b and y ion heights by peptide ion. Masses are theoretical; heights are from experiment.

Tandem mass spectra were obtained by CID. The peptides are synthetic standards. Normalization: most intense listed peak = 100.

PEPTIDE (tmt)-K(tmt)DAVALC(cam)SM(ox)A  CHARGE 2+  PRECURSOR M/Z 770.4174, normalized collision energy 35
1303.744; 6 (b8)
1216.712; 11 (b7)
1056.682; 64 (b6)
953.407; 1 (y9)
943.598; 54 (b5)
872.561; 54 (b4)
838.380; 13 (y8)
773.492; 9 (b3)
725.894; 85 (b9^2)
702.455; 100 (b2)
668.274; 11 (y6)
652.376; 94 (b8^2)
608.860; 96 (b7^2)
597.237; 9 (y5)
587.428; 14 (b1)
528.845; 41 (b6^2)
484.153; 16 (y4)
472.302; 31 (b5^2)
324.122; 10 (y3)
237.090; 3 (y2)

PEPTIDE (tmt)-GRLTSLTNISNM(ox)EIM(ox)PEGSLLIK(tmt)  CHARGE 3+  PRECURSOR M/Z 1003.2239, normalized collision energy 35
1775.952; 5 (b14)
1662.868; 5 (b13)
1386.790; 10 (b11)
1345.796; 5 (y10)
1316.698; 19 (b22^2)
1283.189; 5 (y21^2)
1272.747; 5 (b10)
1260.156; 19 (b21^2)
1232.712; 29 (y9)
1203.614; 10 (b20^2)
1185.715; 14 (b9)
1147.072; 5 (b19^2)
1103.556; 10 (b18^2)
1085.677; 100 (y8)
1076.066; 10 (y17^2)
1075.045; 24 (b17^2)
1072.631; 10 (b8)
988.624; 24 (y7)
968.520; 43 (y15^2)
961.997; 57 (b15^2)
958.588; 14 (b7)
911.978; 5 (y14^2)
888.480; 38 (b14^2)
868.462; 5 (y13^2)
859.581; 33 (y6)
857.541; 14 (b6)
831.938; 24 (b13^2)
802.560; 10 (y5)
767.416; 5 (b12^2)
715.528; 14 (y4)
693.899; 10 (b11^2)
602.444; 19 (y3)
593.361; 10 (b9^2)
543.342; 10 (y8^2)
536.819; 10 (b8^2)
489.360; 19 (y2)
376.276; 29 (y1)

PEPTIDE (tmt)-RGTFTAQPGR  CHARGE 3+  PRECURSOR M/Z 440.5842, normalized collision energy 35
991.552; 2 (b7)
934.474; 3 (y9)
877.453; 2 (y8)
863.494; 7 (b6)
792.457; 3 (b5)
776.405; 5 (y7)
691.409; 2 (b4)
629.337; 16 (y6)
573.317; 55 (b9^2)
544.340; 15 (b3)
528.289; 39 (y5)
496.280; 100 (b7^2)
467.741; 7 (y9^2)
457.252; 23 (y4)
443.293; 3 (b2)
432.250; 82 (b6^2)
396.732; 31 (b5^2)
388.706; 35 (y7^2)
386.271; 12 (b1)
346.208; 8 (b4^2)
329.193; 64 (y3)
315.172; 5 (y6^2)
272.674; 9 (b3^2)
264.648; 1 (y5^2)
232.140; 3 (y2)
229.130; 5 (y4^2)
222.150; 5 (b2^2)
193.639; 6 (b1^2)
175.119; 29 (y1)
165.100; 3 (y3^2)

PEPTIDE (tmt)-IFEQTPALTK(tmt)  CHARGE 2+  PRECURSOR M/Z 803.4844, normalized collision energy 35
1263.715; 25 (y9)
1230.693; 9 (b9)
1129.646; 12 (b8)
1116.646; 17 (y8)
1016.561; 10 (b7)
987.604; 22 (y7)
945.524; 1 (b6)
859.545; 26 (y6)
848.472; 52 (b5)
758.497; 100 (y5)
747.424; 39 (b4)
661.445; 4 (y4)
619.365; 39 (b3)
590.407; 14 (y3)
490.323; 16 (b2)
477.323; 25 (y2)
376.276; 19 (y1)
343.254; 21 (b1)

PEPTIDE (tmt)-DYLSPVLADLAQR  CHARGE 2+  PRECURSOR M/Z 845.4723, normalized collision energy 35
1515.826; 7 (b12)
1387.767; 6 (b11)
1345.747; 24 (y12)
1316.730; 7 (b10)
1203.646; 72 (b9)
1182.684; 22 (y11)
1088.619; 10 (b8)
1069.600; 53 (y10)
1017.582; 16 (b7)
982.568; 65 (y9)
904.498; 23 (b6)
885.515; 3 (y8)
805.429; 2 (b5)
786.447; 9 (y7)
708.377; 62 (b4)
673.363; 9 (y6)
621.345; 53 (b3)
602.326; 8 (y5)
508.260; 41 (b2)
487.299; 100 (y4)
374.215; 3 (y3)
345.197; 34 (b1)
303.178; 1 (y2)

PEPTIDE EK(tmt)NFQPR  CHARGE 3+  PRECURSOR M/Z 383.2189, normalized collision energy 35
661.342; 4 (y5)
601.351; 4 (b3)
547.299; 18 (y4)
487.308; 16 (b2)
438.742; 12 (b5^2)
400.230; 54 (y3)
374.713; 100 (b4^2)
331.174; 18 (y5^2)
301.179; 8 (b3^2)
274.153; 14 (y4^2)
272.172; 80 (y2)
244.158; 6 (b2^2)
200.619; 6 (y3^2)
175.119; 8 (y1)
136.589; 4 (y2^2)

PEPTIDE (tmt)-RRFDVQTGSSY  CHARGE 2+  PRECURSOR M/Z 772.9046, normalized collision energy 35
1159.538; 10 (y10)
1031.595; 2 (b6)
903.536; 10 (b5)
804.468; 100 (b4)
741.341; 62 (y7)
689.441; 8 (b3)
682.368; 27 (b10^2)
642.273; 10 (y6)
638.852; 21 (b9^2)
595.336; 15 (b8^2)
566.825; 6 (b7^2)
542.372; 25 (b2)
516.301; 12 (b6^2)
514.214; 25 (y5)
452.272; 4 (b5^2)
386.271; 8 (b1)
356.145; 2 (y3)
269.113; 4 (y2)